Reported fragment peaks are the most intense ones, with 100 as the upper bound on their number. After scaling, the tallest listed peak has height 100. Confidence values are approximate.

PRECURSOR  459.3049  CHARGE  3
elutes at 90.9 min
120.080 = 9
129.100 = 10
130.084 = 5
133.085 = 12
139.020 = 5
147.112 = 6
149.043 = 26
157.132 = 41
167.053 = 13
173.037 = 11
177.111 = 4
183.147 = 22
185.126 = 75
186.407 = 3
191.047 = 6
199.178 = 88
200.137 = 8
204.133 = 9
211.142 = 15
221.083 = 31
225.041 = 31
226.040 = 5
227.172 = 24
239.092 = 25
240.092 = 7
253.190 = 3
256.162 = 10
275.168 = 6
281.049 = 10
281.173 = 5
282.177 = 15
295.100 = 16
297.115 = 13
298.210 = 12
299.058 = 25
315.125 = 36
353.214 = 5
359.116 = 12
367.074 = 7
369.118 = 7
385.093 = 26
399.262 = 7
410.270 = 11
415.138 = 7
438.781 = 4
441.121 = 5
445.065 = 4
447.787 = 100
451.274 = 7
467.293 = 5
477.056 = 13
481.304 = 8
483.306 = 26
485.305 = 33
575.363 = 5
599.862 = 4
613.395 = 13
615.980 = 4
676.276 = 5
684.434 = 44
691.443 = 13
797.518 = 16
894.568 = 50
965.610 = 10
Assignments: 147.112 y1 +K; 204.133 y2 +G; 275.168 y3 +A; 485.305 y5 +PL; 613.395 y6 +K; 684.434 y7 +A; 797.518 y8 +I; 399.262 y8 2+; 894.568 y9 +P; 447.787 y9 2+; 965.610 y10 +A; 483.306 y10 2+; 575.363 y12 2+ +AI; 227.172 b2 +LL; 298.210 b3 +A; 129.100 y1-H2O; 130.084 y1-NH3; 199.178 a2; 157.132 int LA-CO; 183.147 int PI-CO; 185.126 int LA; 200.137 int AK; 211.142 int PI; 256.162 int AIA; 282.177 int IAP; 353.214 int AIAP; 410.270 int PIAK
Interpretation: LLAIAPIAKPLAGK
Confidence in the match: tentative
Competing matches: LLALAPIAKPLAGK (tentative)
Measured neutral mass: 1374.893 Da

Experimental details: Protease for the digest: trypsin. Acquired on Orbitrap Exploris 480 with HCD.